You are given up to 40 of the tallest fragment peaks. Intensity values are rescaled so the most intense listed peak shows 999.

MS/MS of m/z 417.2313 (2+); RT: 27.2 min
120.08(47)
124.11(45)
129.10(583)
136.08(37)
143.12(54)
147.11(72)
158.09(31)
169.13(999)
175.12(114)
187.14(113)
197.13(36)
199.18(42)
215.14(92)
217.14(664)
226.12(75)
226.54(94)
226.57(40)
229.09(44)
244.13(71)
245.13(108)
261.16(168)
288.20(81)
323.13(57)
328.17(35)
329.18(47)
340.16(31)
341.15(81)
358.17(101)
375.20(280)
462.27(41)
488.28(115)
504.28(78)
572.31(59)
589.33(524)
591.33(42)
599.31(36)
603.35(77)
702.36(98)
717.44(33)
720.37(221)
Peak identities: y1 +K (147.11) | y2 +N (261.16) | y3 +N (375.20) | y4 +L (488.28) | y5 +T (589.33) | y6 +M (720.37) | b2 +LM (245.13) | y1-H2O (129.10) | y2-NH3 (244.13) | y3-NH3 (358.17) | y5-NH3 (572.31) | y6-H2O (702.36) | b3-H2O (328.17) | a2 (217.14) | TL-CO internal (187.14) | TL-H2O internal (197.13) | TL internal (215.14) | NN internal (229.09) | TLN internal (329.18)
Best hit: LMTLNNK
Chance of being right: 99%
Could also be: -
Modified residues: none
Precursor error: +0.4 ppm
Protein match: ABC-type sugar transport system, periplasmic component (Ferpe_1216, H9UCR1)
Species: Fervidobacterium pennivorans
Neutral mass: 832.448 Da

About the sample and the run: Organism(s): Fervidobacterium pennivorans DSM 9078. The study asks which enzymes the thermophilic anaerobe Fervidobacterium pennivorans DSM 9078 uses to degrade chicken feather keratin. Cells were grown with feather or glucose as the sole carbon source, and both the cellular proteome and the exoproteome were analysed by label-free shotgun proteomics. Proteolysis: trypsin. Measurements were performed with Orbitrap Exploris 480 as the instrument.